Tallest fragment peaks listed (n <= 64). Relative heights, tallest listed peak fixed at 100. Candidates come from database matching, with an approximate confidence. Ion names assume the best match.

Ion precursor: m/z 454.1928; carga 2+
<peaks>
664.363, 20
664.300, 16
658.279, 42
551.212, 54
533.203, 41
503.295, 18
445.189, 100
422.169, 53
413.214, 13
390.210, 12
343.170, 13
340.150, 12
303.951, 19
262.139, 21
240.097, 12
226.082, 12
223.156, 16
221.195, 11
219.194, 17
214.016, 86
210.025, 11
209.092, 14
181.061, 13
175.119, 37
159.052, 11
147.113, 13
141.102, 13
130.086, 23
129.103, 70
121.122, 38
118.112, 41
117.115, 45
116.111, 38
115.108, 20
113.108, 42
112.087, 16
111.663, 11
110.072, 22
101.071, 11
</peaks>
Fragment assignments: 147.113 y1; 262.139 y2; 422.169 y3; 551.212 y4; 664.300 y5; 129.103 y1-H2O; 130.086 y1-NH3; 533.203 y4-H2O; 226.082 b2-H2O; 340.150 b3-NH3; 101.071 a1; 445.189 prec-H2O++
What it could be:
1. QDLEC(cam)DK | 0.99
Calculated monoisotopic mass: 906.3753 Da
Bonds covered: 5 of 6
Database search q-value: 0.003

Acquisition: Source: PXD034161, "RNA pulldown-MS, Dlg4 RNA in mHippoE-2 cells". Derived from Mus musculus. The peptides come from proteins digested with trypsin. The peptides were measured on Q Exactive HF.